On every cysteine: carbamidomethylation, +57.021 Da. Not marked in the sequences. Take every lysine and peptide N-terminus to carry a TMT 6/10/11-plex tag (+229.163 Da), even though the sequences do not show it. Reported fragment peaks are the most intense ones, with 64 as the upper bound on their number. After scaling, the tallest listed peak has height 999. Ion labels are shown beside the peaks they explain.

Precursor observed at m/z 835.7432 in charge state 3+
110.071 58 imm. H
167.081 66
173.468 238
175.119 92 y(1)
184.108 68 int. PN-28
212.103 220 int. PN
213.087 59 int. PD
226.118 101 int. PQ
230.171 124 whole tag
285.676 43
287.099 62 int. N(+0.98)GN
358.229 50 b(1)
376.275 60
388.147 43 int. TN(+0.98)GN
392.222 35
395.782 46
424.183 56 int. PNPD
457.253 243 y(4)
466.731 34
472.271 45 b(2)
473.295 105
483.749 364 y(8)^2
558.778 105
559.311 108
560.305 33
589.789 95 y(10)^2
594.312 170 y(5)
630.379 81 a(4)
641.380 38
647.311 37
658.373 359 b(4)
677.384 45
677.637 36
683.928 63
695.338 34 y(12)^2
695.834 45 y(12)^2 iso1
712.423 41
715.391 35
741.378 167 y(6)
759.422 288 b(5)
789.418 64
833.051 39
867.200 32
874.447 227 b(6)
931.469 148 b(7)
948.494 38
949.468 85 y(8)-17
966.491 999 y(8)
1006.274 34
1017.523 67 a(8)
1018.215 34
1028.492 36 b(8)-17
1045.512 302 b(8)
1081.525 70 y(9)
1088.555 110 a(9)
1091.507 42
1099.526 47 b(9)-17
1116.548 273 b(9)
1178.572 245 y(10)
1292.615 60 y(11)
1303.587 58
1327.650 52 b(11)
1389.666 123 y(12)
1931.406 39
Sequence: QNSVTN(+0.98)GNAPNPDPQFHGPQR, 99%
Matched intensity: 79% | Bond coverage: 16 of 20 | Taxon: Chaetomium thermophilum | Measured neutral mass: 2504.208 Da | Order not fixed by the main ion series: S3-V4, P14-Q15, G18-Q20

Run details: Taxonomy: Thermochaetoides thermophila. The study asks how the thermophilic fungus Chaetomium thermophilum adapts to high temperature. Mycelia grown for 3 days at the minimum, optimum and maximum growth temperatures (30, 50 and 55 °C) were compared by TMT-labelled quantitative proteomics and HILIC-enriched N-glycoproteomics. The peptides come from proteins digested with trypsin. Spectra were acquired by HCD fragmentation; the instrument was Q Exactive Plus.